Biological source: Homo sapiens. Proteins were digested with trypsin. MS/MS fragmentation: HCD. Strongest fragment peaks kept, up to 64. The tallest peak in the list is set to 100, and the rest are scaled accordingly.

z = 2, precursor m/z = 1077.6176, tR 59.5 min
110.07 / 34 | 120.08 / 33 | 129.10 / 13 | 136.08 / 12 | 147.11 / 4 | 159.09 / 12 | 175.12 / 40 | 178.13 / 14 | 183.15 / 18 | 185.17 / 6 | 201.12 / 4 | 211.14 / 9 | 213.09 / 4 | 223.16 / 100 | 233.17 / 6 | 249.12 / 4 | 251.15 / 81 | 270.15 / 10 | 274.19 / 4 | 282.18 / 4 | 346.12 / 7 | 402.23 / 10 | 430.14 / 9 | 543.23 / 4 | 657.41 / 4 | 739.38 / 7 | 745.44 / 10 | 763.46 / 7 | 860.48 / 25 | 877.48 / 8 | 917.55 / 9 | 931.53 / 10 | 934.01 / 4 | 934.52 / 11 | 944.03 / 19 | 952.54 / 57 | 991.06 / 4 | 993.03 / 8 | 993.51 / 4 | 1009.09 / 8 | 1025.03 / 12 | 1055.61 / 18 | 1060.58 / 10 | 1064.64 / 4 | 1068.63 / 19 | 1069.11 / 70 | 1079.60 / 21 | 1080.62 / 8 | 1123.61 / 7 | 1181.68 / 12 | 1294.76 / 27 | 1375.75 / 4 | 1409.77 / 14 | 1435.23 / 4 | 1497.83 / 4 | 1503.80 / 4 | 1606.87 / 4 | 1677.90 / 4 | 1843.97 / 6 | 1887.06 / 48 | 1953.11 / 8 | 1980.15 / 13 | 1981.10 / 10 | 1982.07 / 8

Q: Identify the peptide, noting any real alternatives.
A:
* HIPIAGRDITYFIQQLLR 0.99

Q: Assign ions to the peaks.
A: 110.07 (imm H) | 120.08 (imm F) | 136.08 (imm Y) | 175.12 (y1) | 183.15 (internal-IP-28) | 211.14 (internal-IP) | 223.16 (a2) | 251.15 (b2) | 282.18 (internal-PIA) | 657.41 (y5) | 745.44 (b7) | 860.48 (b8) | 877.48 (b15(2+)) | 917.55 (y7) | 934.01 (b16(2+)) | 944.03 (y16-17(2+)) | 952.54 (y16(2+)) | 1009.09 (y17(2+)) | 1068.63 (parent-18(2+)) | 1069.11 (parent-17(2+)) | 1080.62 (y8) | 1181.68 (y9) | 1294.76 (y10) | 1409.77 (y11) | 1497.83 (b13) | 1887.06 (y16-17)

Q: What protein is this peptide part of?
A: Actin-related protein 3C (ACTR3C, Q9C0K3), residues 63 to 80; number of other genes with the same peptide: 2.

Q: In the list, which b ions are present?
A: b2, b7, b8, b13, b15 and b16.

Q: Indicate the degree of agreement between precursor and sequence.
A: The mass error is +4.5 ppm, as the calculated m/z is 1077.6127.

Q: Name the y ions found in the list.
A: y1, y5, y7, y8, y9, y10, y11, y16 and y17.